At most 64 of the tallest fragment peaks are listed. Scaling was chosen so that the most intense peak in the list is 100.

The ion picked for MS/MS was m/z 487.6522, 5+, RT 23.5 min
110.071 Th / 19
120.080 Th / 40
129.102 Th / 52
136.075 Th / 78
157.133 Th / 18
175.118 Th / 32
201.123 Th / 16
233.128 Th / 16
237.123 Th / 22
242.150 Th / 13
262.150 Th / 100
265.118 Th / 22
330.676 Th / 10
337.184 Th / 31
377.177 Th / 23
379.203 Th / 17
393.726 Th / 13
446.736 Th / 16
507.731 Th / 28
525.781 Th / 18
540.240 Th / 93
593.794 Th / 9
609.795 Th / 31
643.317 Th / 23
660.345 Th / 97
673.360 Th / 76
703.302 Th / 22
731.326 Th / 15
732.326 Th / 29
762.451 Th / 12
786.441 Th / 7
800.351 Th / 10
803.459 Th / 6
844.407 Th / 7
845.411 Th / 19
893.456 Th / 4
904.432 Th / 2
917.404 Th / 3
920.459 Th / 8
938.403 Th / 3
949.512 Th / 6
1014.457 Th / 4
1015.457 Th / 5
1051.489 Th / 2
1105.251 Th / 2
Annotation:
H immonium	110.071
Y immonium	136.075
a2	157.133
y1	175.118
y6^2+	337.184
y7^2+	393.726
y9^2+	525.781
b12^2+	643.317
y6	673.360
y7	786.441
y8	949.512
Putative peptide: AIVHDNKDGTYAVTYIPDKTGR
Match confidence: 90%
Modifications: none; Formula: C107H168N30O35; Mass error: -1.7 ppm; Matched intensity: 30%; Bond coverage: 6 of 21; Protein's organism: Homo sapiens; Neutral mass: 2433.225 Da; Residues the ladder does not order: A1-A12, P17-G21

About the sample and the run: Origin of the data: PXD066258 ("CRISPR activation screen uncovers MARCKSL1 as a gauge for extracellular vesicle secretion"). The sample comes from Homo sapiens. The proteins were cleaved with trypsin. Fragmentation by HCD.